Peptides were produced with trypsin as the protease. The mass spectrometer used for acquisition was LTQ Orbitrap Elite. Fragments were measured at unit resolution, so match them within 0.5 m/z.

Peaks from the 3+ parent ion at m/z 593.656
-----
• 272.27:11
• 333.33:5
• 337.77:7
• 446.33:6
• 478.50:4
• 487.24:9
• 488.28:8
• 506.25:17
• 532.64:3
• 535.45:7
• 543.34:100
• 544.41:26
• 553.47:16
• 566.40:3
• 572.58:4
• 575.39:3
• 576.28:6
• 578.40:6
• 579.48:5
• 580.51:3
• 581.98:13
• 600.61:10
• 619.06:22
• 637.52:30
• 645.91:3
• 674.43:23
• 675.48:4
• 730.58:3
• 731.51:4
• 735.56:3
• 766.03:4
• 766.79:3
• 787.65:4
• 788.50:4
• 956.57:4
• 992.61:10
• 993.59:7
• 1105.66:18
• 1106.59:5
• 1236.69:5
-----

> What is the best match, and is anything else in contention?
- FTTGVPLFEIMPISAR | 99%

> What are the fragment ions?
333.33 y3; 446.33 y4; 543.34 y5; 272.27 y5 2+; 674.43 y6; 337.77 y6 2+; 787.65 y7; 637.52 y11 2+; 766.03 y14 2+; 506.25 b5; 992.61 b9; 1105.66 b10; 553.47 b10 2+; 1236.69 b11; 619.06 b11 2+; 575.39 a6; 544.41 y5 13C; 675.48 y6 13C; 993.59 b9 13C; 1106.59 b10 13C